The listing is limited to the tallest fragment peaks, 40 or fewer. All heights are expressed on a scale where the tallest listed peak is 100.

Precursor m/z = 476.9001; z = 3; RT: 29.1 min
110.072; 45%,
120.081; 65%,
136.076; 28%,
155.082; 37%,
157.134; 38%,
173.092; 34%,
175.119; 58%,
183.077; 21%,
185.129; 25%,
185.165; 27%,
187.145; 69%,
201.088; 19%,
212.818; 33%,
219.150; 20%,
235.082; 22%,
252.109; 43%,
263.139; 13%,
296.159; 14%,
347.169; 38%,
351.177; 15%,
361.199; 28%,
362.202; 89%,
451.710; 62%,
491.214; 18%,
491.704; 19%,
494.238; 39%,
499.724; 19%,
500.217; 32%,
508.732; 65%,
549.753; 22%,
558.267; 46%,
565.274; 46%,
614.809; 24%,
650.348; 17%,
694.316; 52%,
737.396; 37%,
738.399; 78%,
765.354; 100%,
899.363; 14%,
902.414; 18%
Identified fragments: 110.072: imm H | 120.081: imm F | 157.134: int. AL-CO | 173.092: a2 | 175.119: y1 | 183.077: b2-H2O | 185.129: int. AL | 201.088: b2 | 252.109: int. NH | 296.159: b3-H2O | 347.169: y3 | 351.177: int. VNH | 451.710: y8++ | 494.238: y4 | 499.724: y9-H2O++ | 500.217: y9-NH3++ | 508.732: y9++ | 549.753: y10-NH3++ | 558.267: y10++ | 565.274: y5 | 614.809: y11++ | 694.316: y6 | 765.354: y7 | 902.414: y8
Candidate: EALVNHAEAFGDR, 99%
Mods: none
Chemical formula: C61H93N19O21
Monoisotopic mass: 1427.6793 Da
Matched intensity: 63%
Species: Danio rerio
Observed mass: 1427.678 Da
Residues the ladder does not order: E1-A2, G11-D12

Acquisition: Taxonomy: Danio rerio. The digest was prepared with trypsin. Fragmentation: HCD; instrument: Q Exactive HF.